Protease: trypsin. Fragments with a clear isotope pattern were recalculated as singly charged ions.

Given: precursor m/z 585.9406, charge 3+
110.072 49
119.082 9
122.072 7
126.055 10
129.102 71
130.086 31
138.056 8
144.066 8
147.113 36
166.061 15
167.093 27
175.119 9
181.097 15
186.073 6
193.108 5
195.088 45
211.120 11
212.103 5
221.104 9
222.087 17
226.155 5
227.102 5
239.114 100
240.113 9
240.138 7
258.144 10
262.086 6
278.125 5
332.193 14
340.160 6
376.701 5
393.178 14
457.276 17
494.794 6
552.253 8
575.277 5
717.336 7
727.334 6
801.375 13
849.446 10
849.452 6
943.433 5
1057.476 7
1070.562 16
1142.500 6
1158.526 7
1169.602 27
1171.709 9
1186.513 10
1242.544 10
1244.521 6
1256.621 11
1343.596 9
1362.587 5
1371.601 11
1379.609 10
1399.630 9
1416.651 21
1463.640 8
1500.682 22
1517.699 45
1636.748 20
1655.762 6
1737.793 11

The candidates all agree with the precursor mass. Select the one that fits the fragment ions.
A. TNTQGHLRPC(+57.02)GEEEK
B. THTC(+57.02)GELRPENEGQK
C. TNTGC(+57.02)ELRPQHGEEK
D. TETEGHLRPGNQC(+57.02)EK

Best fit: B

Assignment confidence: 99%
Peak assignments:
110.072: immonium H
129.102: y1-H2O
130.086: y1-NH3
147.113: y1
211.120: a2
221.104: b2-H2O
227.102: PE internal
239.114: b2
258.144: y2-NH3
262.086: TC(+57.02) internal
332.193: y3
340.160: b3
575.277: y5
801.375: y7
1070.562: y9
1256.621: y11
1399.630: y12-NH3
1416.651: y12
1463.640: b13-H2O
1500.682: y13-NH3
1517.699: y13
1636.748: y14-H2O